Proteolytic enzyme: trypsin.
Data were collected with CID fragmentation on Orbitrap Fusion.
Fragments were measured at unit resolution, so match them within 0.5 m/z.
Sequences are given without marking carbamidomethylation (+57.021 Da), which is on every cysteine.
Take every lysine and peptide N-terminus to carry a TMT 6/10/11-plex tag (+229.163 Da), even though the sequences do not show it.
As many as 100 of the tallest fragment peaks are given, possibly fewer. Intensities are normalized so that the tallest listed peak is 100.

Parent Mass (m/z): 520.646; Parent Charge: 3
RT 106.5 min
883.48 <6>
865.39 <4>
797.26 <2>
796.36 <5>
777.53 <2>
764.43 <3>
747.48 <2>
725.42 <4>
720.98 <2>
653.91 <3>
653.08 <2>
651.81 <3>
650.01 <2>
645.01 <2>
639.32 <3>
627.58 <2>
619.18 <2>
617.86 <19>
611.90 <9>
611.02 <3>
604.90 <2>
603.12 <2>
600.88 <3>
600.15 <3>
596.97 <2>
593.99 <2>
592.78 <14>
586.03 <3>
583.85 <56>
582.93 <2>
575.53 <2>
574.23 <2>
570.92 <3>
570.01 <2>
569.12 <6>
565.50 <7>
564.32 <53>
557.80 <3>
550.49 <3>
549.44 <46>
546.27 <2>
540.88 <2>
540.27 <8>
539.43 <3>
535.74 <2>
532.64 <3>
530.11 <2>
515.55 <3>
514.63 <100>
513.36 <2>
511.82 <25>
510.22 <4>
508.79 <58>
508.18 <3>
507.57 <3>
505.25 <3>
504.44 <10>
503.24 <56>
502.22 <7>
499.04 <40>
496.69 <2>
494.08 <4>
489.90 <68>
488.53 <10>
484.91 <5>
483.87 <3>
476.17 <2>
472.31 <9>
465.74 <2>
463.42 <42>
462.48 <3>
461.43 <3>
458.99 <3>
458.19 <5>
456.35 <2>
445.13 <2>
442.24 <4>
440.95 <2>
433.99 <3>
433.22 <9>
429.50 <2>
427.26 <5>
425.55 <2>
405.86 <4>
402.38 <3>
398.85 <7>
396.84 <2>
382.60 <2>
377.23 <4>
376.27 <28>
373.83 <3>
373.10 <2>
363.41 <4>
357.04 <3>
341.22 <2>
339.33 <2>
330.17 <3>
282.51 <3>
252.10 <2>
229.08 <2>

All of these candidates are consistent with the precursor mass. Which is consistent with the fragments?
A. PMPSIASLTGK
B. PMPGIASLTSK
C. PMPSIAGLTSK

PMPGIASLTSK, listed as B.

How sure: high
Explained peaks:
376.27 → y1
377.23 → y1 isotope
433.22 → b7-H2O^2+
458.19 → b2
463.42 → y2
489.90 → b8-H2O^2+
499.04 → b8^2+
503.24 → y8^2+
514.63 → p-H2O^3+
549.44 → b9^2+
564.32 → y3
565.50 → y3 isotope
583.85 → b10-H2O^2+
592.78 → b10^2+
617.86 → y10^2+
725.42 → b5
764.43 → y5
796.36 → b6
797.26 → b6 isotope
883.48 → b7